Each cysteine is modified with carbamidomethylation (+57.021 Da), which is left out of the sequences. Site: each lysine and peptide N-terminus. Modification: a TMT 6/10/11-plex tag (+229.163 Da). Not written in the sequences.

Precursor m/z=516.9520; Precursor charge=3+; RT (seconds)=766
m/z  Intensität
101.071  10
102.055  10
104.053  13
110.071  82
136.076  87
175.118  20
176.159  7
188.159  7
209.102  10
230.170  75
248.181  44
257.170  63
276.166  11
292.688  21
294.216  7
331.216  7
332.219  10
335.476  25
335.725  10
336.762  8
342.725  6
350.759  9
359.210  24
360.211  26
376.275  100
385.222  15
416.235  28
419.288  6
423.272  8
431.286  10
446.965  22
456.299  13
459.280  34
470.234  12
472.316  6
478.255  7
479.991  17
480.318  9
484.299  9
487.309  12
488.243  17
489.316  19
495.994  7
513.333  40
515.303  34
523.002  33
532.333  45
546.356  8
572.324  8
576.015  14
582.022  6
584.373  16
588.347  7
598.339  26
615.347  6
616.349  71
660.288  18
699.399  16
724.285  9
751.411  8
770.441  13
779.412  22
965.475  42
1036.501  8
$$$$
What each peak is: 376.275 [y1], 513.333 [y2], 257.170 [y2 2+], 584.373 [y3], 292.688 [y3 2+], 699.399 [y4], 770.441 [y5], 416.235 [b2], 515.303 [b3], 616.349 [b4], 779.412 [b5], 965.475 [b7], 598.339 [b4-H2O], 487.309 [a3], 751.411 [a5], 209.102 [int. AH], 102.055 [E immonium], 110.071 [H immonium], 136.076 [Y immonium], 230.170 [tag ion]
Interpretation: GEVTYADAHK
Match probability: 0.99
Other possibilities: none
Modified residues: only the fixed ones; Formula: C63[13C]8H111N15[15N]2O21; Share of listed intensity explained: 55%; Cleavages seen: 8 of 9; Observed mass: 1547.834 Da; Termini: one end was not made by the enzyme; Residues whose order the peaks leave open: G1-E2

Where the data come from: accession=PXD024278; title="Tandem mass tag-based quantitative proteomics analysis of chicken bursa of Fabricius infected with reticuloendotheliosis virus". The sample was sourced from Gallus gallus. Conditions of this sample: strain: specific-pathogen-free chicken; material: bursa of Fabricius; fraction: 5. The protease here was trypsin. Instrument: Q Exactive Plus (fragmentation by HCD).